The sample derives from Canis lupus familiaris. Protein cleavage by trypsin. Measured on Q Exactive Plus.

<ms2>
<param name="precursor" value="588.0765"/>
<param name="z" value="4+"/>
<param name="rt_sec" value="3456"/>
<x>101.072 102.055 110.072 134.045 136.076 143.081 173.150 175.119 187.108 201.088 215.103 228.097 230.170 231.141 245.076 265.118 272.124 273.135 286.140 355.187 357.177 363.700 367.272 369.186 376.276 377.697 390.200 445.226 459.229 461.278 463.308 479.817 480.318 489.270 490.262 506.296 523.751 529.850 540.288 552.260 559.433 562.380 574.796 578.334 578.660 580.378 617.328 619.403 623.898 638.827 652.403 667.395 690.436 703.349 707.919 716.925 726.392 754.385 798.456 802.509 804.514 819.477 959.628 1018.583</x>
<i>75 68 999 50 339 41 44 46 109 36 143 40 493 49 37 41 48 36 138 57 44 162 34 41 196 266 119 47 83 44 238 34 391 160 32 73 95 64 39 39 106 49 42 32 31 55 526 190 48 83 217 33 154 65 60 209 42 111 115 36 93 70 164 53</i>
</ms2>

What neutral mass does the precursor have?
The expression (m/z − 1.00728) × 4 evaluates to 2348.277 Da.

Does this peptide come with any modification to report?
Yes, the peptide bears a TMT 6/10/11-plex tag on the N-terminus, carbamidomethylation on C1, a TMT 6/10/11-plex tag on K13 and a TMT 6/10/11-plex tag on K14.

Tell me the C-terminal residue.
K, lysine.

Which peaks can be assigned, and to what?
y1+ +K(tmt) (376.28) | y2++ +K(tmt) (367.27) | y4+ +PE (959.63) | y4++ (480.32) | y5++ +V (529.85) | y6++ +T (580.38) | y7++ +S (623.90) | y8++ +G (652.40) | y9++ +E (716.93) | y10++ +Y (798.46) | b1+ +(tmt)-C(cam) (390.20) | b2+ +V (489.27) | b3+ +Q (617.33) | b4+ +H (754.39) | b4++ (377.70) | b5++ +Y (459.23) | b6++ +E (523.75) | b7++ +G (552.26) | y9-H2O++ (707.92) | b4-NH3++ (369.19) | a2+ (461.28) | a4+ (726.39) | Imm-Q (101.07) | Imm-E (102.06) | Imm-H (110.07) | Imm-Y (136.08) | tag ion (230.17)

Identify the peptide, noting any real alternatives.
(tmt)-C(cam)VQHYEGSTVPEK(tmt)K(tmt) (99%)

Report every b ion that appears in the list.
b1, b2, b3, b4, b5, b6 and b7.

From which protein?
Haptoglobin (HP, P19006), residues 232 to 245; the same sequence is also encoded elsewhere (other genes: 2).

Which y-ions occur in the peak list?
y1, y2, y4, y5, y6, y7, y8, y9 and y10.

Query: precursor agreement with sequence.
By calculation the m/z is 588.0765, which means an error of +0.1 ppm.